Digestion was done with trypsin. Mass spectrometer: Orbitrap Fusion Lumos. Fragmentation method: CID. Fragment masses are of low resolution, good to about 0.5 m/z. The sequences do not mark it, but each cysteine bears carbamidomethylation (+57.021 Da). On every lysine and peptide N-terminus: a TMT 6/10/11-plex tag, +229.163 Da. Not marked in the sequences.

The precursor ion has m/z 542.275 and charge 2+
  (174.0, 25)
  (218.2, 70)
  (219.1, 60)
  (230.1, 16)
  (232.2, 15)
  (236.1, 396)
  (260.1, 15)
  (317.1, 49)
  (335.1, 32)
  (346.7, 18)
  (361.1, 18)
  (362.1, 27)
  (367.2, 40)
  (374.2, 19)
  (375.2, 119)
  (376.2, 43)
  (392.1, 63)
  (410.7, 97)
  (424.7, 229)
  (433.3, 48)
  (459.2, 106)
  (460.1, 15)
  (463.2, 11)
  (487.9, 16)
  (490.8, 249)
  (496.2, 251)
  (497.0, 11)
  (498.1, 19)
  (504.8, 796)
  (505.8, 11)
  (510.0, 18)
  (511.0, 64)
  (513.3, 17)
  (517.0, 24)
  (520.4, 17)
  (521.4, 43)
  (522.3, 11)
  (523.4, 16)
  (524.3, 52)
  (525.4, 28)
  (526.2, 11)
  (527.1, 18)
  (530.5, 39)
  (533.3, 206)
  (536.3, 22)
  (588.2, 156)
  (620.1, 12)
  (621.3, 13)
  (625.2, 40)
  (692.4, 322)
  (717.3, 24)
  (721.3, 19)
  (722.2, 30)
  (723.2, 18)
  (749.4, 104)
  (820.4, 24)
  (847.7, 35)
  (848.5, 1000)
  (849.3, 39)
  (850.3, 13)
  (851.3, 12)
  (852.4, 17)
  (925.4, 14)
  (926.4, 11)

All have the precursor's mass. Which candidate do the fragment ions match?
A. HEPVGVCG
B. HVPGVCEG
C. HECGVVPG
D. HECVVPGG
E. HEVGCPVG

Option A, HEPVGVCG.

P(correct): 0.99
Matched peaks: y2 = 236.1, y3-H2O = 317.1, y3 = 335.1, b1 = 367.2, b5 2+ = 375.2, y4 = 392.1, b6 2+ = 424.7, b2 = 496.2, b7 2+ = 504.8, precursor-H2O 2+ = 533.3, y6 = 588.2, b4 = 692.4, y7 = 717.3, b5 = 749.4, a6 = 820.4, b6 = 848.5, b6 isotope = 849.3